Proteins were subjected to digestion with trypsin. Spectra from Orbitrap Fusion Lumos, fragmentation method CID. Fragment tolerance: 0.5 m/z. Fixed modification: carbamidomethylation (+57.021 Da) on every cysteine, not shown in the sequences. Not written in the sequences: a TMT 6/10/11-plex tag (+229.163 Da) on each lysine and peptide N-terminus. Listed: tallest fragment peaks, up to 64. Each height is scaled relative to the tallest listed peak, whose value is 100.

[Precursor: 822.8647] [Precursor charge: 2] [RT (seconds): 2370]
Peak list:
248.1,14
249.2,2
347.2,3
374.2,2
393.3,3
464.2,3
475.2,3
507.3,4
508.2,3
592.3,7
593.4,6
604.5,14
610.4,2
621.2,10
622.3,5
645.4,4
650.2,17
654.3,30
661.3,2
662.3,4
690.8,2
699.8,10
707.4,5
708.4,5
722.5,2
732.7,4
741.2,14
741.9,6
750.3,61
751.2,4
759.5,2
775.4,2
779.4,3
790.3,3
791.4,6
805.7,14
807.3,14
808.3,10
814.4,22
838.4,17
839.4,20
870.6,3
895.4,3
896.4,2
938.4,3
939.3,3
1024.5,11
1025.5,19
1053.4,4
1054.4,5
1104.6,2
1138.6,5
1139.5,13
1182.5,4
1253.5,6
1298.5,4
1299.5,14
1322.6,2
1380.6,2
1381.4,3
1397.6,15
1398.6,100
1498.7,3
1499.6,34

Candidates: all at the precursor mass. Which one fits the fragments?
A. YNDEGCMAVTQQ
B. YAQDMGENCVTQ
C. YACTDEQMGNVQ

YAQDMGENCVTQ (B). Compare the matched b and y ions: 8 for A, 19 for B and 4 for C.

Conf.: 99%
Assigned peaks: {"248.1": "y2", "347.2": "y3", "393.3": "b1", "464.2": "b2", "507.3": "y4", "592.3": "b3", "621.2": "y5", "622.3": "y5 isotope", "707.4": "b4", "750.3": "y6", "751.2": "y6 isotope", "790.3": "y7-NH3", "807.3": "y7", "838.4": "b5", "895.4": "b6", "938.4": "y8", "1024.5": "b7", "1053.4": "y9", "1138.6": "b8", "1298.5": "b9", "1380.6": "b10-NH3", "1397.6": "b10", "1498.7": "b11"}